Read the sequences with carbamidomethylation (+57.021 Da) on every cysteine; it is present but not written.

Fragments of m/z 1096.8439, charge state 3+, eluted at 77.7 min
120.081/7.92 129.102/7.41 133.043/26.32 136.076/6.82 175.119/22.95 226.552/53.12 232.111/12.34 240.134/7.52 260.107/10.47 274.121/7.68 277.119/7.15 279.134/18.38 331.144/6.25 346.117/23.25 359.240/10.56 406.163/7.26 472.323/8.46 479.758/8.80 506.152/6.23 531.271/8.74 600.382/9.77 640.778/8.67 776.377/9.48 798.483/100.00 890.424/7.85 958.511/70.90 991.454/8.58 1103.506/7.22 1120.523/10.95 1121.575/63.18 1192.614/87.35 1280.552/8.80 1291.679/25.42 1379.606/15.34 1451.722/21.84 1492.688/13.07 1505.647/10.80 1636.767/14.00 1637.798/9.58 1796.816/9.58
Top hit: FEEKLENTECVLCGQCVAYCPTGALAIR
Confidence: 99%
Modified residues: only the fixed ones | Molecular formula: C139H222N38O46S4 | Monoisotopic mass: 3287.5083 Da | Error: +0.5 ppm | Cleavages seen: 20 of 27 | Protein match: Hydrogenase, Fe-only (Ferpe_0862, H9UBT3) | Taxon: Fervidobacterium pennivorans | Measured neutral mass: 3287.510 Da | Stretches of unproven order: F1-E2, K4-E6, G14-Q15, P21-T22, G23-A24, A26-I27
Ions assigned: imm F 120.081, imm C(cam) 133.043, imm Y 136.076, y(1) 175.119, internal CV-CO 232.111, internal CV 260.107, internal LC 274.121, b(2) 277.119, internal LCG 331.144, internal CGQ 346.117, y(3) 359.240, b(3) 406.163, y(4) 472.323, y(9)^2 479.758, y(6) 600.382, b(10)^2 640.778, b(6) 776.377, y(8) 798.483, b(7) 890.424, y(9) 958.511, b(8) 991.454, b(9)-NH3 1103.506, b(9) 1120.523, y(10) 1121.575, y(11) 1192.614, b(10) 1280.552, y(12) 1291.679, b(11) 1379.606, y(13) 1451.722, b(12) 1492.688, y(15) 1636.767, y(16) 1796.816

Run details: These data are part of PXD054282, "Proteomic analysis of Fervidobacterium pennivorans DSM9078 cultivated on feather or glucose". The analysed material came from Fervidobacterium pennivorans DSM 9078. Sample details: strain: DSM 9078; genome: CP003260. Proteins were proteolysed with trypsin. The instrument in this experiment was Orbitrap Exploris 480.